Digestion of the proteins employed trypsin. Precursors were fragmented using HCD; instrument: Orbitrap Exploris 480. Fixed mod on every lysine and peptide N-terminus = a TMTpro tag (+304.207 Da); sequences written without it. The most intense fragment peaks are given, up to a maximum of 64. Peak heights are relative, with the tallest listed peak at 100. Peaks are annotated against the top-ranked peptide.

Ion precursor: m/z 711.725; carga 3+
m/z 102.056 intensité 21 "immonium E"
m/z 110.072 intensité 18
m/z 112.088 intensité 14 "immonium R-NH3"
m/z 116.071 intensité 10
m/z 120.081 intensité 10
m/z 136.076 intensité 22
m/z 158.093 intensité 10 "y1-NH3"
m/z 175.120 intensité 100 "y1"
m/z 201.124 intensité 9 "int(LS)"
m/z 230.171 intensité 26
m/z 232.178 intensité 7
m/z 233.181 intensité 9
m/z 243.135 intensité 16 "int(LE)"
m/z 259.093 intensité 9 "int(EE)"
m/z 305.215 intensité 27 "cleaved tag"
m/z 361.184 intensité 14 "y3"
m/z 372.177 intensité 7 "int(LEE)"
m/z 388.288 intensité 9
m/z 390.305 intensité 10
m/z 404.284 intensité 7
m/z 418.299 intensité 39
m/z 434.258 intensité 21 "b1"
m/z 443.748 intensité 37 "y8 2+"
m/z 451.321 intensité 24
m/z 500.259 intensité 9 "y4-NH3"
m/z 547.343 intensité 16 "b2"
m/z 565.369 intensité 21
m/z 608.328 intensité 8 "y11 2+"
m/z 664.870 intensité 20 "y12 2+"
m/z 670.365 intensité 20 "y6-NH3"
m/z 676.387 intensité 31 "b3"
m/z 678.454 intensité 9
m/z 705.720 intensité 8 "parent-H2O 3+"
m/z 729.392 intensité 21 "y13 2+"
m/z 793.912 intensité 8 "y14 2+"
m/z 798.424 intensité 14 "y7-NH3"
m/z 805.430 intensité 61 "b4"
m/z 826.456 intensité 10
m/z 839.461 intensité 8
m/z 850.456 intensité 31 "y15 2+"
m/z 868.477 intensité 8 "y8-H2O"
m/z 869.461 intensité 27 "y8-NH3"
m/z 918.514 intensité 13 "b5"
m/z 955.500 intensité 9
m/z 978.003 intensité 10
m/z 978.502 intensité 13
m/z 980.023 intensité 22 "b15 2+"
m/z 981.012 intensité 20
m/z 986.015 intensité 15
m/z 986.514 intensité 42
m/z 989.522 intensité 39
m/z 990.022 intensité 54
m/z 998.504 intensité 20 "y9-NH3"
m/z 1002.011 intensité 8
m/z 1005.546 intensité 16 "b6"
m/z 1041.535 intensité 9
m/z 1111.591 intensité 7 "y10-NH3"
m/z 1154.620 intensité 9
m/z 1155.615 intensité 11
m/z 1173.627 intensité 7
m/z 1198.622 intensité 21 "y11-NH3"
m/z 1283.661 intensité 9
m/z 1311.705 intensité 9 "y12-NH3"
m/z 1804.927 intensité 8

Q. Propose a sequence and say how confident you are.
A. ELEELSLEAQGIRADR
Confidence in the match: 99%
Other possibilities: none close

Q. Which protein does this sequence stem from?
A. Eukaryotic translation initiation factor 5B (Eif5b, Q05D44), residues 61 to 76.

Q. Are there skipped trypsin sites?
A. 1, on the C-terminal side of R13.

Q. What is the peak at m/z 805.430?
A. The ion observed at m/z 805.430 is b4. It represents the first 4 residues (ELEE), charge 1+.

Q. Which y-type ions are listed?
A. y1, y3, y8, y11, y12, y13, y14 and y15.